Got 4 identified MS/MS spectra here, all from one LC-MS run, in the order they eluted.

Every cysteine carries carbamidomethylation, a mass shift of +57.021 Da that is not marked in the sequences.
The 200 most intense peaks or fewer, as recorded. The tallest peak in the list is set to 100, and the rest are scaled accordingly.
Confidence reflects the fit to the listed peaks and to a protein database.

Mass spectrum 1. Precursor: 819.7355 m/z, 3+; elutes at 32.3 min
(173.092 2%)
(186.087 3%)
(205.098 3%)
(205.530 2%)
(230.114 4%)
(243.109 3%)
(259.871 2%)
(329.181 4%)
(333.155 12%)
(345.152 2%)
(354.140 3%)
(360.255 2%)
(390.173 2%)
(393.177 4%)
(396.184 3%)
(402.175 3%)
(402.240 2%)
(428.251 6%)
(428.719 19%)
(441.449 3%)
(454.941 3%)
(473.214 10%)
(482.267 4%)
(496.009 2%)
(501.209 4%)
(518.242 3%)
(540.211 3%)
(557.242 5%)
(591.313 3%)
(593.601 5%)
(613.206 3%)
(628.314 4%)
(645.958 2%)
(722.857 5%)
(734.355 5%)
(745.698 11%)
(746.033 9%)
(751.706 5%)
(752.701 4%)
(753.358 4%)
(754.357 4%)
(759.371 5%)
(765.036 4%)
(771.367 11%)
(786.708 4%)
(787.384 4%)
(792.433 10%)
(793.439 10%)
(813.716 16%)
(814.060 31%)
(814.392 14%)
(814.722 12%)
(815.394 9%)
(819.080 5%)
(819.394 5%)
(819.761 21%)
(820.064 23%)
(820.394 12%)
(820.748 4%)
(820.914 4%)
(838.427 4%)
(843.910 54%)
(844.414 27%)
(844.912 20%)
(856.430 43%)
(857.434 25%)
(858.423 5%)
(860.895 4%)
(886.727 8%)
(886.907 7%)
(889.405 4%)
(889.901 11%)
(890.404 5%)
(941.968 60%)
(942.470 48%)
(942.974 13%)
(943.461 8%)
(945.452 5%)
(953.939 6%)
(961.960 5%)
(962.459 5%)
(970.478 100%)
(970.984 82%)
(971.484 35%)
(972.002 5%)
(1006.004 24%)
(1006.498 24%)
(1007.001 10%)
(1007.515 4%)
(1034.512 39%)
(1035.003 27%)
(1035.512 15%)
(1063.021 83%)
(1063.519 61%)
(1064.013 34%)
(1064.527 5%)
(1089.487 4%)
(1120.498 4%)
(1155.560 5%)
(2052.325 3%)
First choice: FGQGGAGPVGGQGPR(me)GMGPGTPAGYGR 85%
Chemical formula: C105H161N35O32S | Mass error: +3.2 ppm | Taxon: Homo sapiens
Peak assignments: 970.478 -> y21++; 1063.021 -> y24++; 970.984 -> y21++ iso1; 1063.519 -> y24++ iso1; 941.968 -> y20++; 843.910 -> y18++; 942.470 -> y20++ iso1; 1034.512 -> y23++; 971.484 -> y21++ iso2; 1064.013 -> y24++ iso2; 814.060 -> p-NH3+++; 844.414 -> y18++ iso1; 1006.498 -> y22++ iso1; 1006.004 -> y22++; 844.912 -> y18++ iso2; 813.716 -> p-H2O+++; 814.392 -> p-NH3+++ iso1; 942.974 -> y20++ iso2; 814.722 -> p-NH3+++ iso2; 333.155 -> b3; 771.367 -> b9; 1007.001 -> y22++ iso2; 751.706 -> y25+++; 962.459 -> y21-NH3++ iso1; 961.960 -> y21-NH3++; 858.423 -> y9-NH3; 1155.560 -> y26++; 722.857 -> y15++; 557.242 -> b7-H2O; 754.357 -> b9-NH3; 501.209 -> b6-NH3; 753.358 -> b9-H2O; 243.109 -> int. GQG; 205.098 -> b2; 186.087 -> int. GQ; 518.242 -> b6; 390.173 -> b4

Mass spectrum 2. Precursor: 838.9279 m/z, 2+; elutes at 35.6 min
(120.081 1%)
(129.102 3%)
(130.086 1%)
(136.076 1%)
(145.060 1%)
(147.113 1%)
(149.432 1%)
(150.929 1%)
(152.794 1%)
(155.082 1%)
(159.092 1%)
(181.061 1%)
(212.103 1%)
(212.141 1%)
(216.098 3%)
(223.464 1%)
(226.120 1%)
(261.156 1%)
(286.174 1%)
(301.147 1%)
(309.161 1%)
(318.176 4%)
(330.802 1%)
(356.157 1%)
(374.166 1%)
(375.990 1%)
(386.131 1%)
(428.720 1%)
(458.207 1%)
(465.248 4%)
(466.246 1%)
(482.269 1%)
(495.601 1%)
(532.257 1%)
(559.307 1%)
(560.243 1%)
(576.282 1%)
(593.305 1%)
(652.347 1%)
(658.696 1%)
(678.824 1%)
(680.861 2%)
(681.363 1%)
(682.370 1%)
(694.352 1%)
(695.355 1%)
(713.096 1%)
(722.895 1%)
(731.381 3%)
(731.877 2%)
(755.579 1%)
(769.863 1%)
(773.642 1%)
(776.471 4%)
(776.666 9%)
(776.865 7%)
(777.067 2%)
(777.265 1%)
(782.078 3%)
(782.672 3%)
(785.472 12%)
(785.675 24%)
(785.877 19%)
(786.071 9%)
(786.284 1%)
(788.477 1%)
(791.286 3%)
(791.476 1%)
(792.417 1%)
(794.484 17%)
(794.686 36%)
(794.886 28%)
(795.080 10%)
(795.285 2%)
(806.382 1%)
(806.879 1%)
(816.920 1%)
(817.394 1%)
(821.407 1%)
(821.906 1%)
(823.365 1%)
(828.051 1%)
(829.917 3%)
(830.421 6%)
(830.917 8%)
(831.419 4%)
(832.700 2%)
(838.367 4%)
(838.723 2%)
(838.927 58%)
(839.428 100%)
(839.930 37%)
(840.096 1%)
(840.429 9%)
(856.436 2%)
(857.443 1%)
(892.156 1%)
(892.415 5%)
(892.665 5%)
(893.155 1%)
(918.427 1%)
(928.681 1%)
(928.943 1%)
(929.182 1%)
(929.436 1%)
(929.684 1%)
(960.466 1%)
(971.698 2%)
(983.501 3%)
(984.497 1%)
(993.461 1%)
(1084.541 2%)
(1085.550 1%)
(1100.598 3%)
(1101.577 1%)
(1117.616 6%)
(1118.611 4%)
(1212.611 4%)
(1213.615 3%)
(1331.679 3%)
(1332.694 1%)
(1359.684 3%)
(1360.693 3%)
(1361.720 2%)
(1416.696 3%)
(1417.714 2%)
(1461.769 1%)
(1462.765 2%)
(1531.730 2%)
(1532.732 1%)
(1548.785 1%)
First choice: SQTGWPR(me)GVTQFGNK 99%
Chemical formula: C74H113N23O22 | Mass error: -1.1 ppm | Taxon: Homo sapiens
Peak assignments: 839.428 -> p++ iso1; 838.927 -> p++; 839.930 -> p++ iso2; 840.429 -> p++ iso3; 830.917 -> p-NH3++ iso1; 830.421 -> p-NH3++; 1117.616 -> y10; 318.176 -> y3; 465.248 -> y4; 1212.611 -> b11; 831.419 -> p-NH3++ iso2; 1118.611 -> y10 iso1; 216.098 -> b2; 129.102 -> y1-H2O; 1359.684 -> b12; 1213.615 -> b11 iso1; 731.381 -> y13++; 1360.693 -> b12 iso1; 1416.696 -> b13; 829.917 -> p-H2O++; 1100.598 -> y10-NH3; 1331.679 -> a12; 983.501 -> b9; 731.877 -> y13++ iso1; 680.861 -> y12++; 1084.541 -> b10; 261.156 -> y2; 694.352 -> y6; 1332.694 -> a12 iso1; 984.497 -> b9 iso1; 147.113 -> y1; 1085.550 -> b10 iso1; 120.081 -> F immonium; 1461.769 -> y13; 681.363 -> y12++ iso1; 356.157 -> b4-H2O; 560.243 -> b5; 695.355 -> y6 iso1; 576.282 -> y5-NH3; 652.347 -> y11++; 559.307 -> y10++; 593.305 -> y5; 130.086 -> y1-NH3; 374.166 -> b4; 159.092 -> W immonium; 301.147 -> y3-NH3

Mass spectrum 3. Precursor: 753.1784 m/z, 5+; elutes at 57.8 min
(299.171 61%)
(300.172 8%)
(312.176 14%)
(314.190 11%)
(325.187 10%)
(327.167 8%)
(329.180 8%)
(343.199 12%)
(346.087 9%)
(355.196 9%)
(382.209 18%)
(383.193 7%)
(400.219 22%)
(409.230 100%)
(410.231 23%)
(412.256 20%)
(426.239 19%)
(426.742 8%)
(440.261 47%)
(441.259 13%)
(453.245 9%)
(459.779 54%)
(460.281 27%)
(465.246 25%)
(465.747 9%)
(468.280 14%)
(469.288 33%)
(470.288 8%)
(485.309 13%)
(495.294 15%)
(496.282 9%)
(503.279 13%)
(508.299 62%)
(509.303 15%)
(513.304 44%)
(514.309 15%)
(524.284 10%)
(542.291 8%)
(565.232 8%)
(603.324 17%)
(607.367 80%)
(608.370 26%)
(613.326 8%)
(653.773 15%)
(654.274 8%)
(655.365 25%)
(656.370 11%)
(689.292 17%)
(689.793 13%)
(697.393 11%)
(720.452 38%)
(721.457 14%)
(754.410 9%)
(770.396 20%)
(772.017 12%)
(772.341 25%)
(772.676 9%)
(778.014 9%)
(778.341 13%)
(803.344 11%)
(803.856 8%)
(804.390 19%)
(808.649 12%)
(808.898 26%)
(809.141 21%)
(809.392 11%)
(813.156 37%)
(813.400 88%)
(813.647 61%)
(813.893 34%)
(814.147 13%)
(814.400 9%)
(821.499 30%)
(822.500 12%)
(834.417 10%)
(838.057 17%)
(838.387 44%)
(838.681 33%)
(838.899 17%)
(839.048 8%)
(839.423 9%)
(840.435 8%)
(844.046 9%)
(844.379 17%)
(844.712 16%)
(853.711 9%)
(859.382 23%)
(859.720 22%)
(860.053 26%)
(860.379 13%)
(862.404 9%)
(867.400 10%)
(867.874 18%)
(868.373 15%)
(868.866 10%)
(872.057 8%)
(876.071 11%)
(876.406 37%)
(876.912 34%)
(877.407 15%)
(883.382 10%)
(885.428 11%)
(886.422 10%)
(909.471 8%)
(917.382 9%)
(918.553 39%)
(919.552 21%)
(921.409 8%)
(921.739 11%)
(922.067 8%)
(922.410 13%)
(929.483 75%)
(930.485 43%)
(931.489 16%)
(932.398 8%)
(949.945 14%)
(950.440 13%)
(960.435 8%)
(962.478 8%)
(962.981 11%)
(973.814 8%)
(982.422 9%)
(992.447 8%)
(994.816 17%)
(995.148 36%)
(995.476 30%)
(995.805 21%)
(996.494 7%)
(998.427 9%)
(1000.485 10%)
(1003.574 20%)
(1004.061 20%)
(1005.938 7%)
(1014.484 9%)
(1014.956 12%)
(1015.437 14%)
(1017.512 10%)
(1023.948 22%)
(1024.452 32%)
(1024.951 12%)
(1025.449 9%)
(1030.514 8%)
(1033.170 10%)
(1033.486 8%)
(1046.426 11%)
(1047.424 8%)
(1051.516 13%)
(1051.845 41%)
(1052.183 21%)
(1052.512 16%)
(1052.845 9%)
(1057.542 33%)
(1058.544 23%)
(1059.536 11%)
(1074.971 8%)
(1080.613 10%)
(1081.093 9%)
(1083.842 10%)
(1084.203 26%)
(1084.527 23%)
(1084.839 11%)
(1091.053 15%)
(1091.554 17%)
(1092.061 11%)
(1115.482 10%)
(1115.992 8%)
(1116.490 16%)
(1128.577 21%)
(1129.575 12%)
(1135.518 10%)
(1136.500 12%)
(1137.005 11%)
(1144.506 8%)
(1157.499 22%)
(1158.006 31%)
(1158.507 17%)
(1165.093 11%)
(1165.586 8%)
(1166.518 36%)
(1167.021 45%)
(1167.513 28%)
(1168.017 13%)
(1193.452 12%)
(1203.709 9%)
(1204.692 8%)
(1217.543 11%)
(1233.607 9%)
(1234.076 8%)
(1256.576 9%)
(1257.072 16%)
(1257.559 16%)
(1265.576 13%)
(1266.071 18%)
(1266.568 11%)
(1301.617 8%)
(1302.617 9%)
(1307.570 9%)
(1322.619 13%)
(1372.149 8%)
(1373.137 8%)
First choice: GLQLTPGIGGM(ox)QQHFFDDEDRTVPSTPTLVVPHR 90%
Chemical formula: C165H257N47O52S | Mass error: -2.0 ppm | Taxon: Homo sapiens
Peak assignments: 409.230 -> y3; 607.367 -> y5; 508.299 -> y4; 299.171 -> b3; 459.779 -> y8++; 513.304 -> b5; 1051.845 -> y28+++ iso1; 918.553 -> y8; 720.452 -> y6; 995.148 -> y26+++ iso1; 995.476 -> y26+++ iso2; 821.499 -> y7; 460.281 -> y8++ iso1; 608.370 -> y5 iso1; 410.231 -> y3 iso1; 995.805 -> y26+++ iso3; 1052.183 -> y28+++ iso2; 919.552 -> y8 iso1; 412.256 -> b4; 382.209 -> int. PGIGG; 1091.554 -> y19++ iso1; 994.816 -> y26+++; 1052.512 -> y28+++ iso3; 514.309 -> b5 iso1; 509.303 -> y4 iso1; 495.294 -> b5-H2O; 1091.053 -> y19++; 312.176 -> y2; 721.457 -> y6 iso1; 1051.516 -> y28+++; 485.309 -> a5; 822.500 -> y7 iso1; 343.199 -> int. QLT; 1092.061 -> y19++ iso2; 1017.512 -> y18++; 325.187 -> int. PGIG; 300.172 -> b3 iso1; 1372.149 -> b25++; 383.193 -> int. PSTP

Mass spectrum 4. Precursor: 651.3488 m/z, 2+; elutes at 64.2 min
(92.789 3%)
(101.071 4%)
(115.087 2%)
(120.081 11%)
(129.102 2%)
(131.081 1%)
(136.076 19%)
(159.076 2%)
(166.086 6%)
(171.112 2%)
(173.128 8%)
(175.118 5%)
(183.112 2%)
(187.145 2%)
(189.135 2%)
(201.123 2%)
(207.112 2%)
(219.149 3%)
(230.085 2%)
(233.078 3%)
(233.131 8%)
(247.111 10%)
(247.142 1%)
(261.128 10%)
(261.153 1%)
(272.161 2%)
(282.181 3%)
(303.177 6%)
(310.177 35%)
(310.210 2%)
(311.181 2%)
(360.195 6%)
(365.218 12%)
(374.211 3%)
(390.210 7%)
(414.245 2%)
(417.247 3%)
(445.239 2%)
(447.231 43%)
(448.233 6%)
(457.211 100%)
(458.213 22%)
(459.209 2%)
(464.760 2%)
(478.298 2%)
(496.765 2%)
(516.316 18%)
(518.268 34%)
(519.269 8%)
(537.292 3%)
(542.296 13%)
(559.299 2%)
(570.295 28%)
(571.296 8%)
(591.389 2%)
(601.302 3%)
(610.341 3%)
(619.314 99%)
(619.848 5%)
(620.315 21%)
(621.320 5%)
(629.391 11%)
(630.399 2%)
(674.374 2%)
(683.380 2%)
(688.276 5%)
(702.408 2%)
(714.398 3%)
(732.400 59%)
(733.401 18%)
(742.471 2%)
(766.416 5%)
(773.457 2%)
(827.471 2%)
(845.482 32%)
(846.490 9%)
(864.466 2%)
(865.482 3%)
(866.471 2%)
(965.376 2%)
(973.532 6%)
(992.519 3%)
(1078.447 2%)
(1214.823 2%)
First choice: (pyro)-QVVM(ox)LLTAGSGGR(me) 99%
Chemical formula: C55H96N16O18S | Mass error: +1.6 ppm | Taxon: Homo sapiens
Peak assignments: 457.211 -> b4; 619.314 -> y7; 732.400 -> y8; 447.231 -> y5; 310.177 -> b3; 518.268 -> y6; 845.482 -> y9; 570.295 -> b5; 458.213 -> b4 iso1; 620.315 -> y7 iso1; 733.401 -> y8 iso1; 247.111 -> int. VM(ox); 261.128 -> int. M(ox)L; 846.490 -> y9 iso1; 519.269 -> y6 iso1; 571.296 -> b5 iso1; 233.131 -> int. M(ox)L-CO; 390.210 -> y4; 448.233 -> y5 iso1; 303.177 -> y3; 360.195 -> int. VM(ox)L; 621.320 -> y7 iso2; 766.416 -> b7-H2O; 101.071 -> Q immonium; 374.211 -> int. M(ox)LL; 992.519 -> y10; 282.181 -> a3; 601.302 -> y7-H2O; 537.292 -> y11-H2O++; 827.471 -> y9-H2O; 683.380 -> b6; 414.245 -> y9-H2O++; 311.181 -> b3 iso1; 496.765 -> y10++; 189.135 -> y1; 183.112 -> a2

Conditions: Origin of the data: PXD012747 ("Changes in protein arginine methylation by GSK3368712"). Derived from Homo sapiens. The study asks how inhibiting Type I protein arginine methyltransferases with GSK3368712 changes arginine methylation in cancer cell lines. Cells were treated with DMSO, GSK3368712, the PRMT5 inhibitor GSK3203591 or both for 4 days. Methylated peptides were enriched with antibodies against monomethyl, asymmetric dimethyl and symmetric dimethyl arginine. Protease: trypsin. MS/MS fragmentation: HCD.